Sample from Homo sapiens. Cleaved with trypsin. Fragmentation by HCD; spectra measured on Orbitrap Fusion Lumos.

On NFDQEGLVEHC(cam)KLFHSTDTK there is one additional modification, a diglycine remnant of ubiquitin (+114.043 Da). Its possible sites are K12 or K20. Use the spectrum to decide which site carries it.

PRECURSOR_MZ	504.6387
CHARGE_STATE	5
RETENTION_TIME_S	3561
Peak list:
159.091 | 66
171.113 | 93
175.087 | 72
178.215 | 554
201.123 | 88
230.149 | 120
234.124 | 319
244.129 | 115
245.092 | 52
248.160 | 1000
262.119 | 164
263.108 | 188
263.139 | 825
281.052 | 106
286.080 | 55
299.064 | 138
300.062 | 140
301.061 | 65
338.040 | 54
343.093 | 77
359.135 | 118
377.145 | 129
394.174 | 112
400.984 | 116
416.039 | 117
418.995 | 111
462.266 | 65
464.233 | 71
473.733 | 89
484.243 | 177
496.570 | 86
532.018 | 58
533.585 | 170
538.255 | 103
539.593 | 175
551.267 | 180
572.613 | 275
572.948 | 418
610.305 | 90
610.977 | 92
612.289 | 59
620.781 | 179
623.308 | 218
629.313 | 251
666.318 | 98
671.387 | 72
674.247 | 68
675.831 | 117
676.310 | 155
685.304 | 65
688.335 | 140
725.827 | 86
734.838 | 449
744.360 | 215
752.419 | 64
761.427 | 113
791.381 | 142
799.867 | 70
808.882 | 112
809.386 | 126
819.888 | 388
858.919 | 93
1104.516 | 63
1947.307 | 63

The fragment evidence, y2 at 248.160, y5 at 551.267 and y6 at 688.335, agrees with K12 but not with K20. The site of modification is K12; the peptide is NFDQEGLVEHC(cam)K(gg)LFHSTDTK.

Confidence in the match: 99%
Peak annotations: 230.149 y2-H2O, 234.124 a2, 245.092 b2-NH3, 248.160 y2, 262.119 b2, 359.135 b3-H2O, 377.145 b3, 464.233 y4, 496.570 y11(3+), 539.593 y12(3+), 551.267 y5, 572.613 y13(3+), 572.948 y13(3+) 13C, 610.305 y14(3+), 629.313 y15(3+), 674.247 b6-NH3, 675.831 y10(2+), 688.335 y6, 744.360 y11(2+), 799.867 y12-H2O(2+), 808.882 y12(2+), 809.386 y12(2+) 13C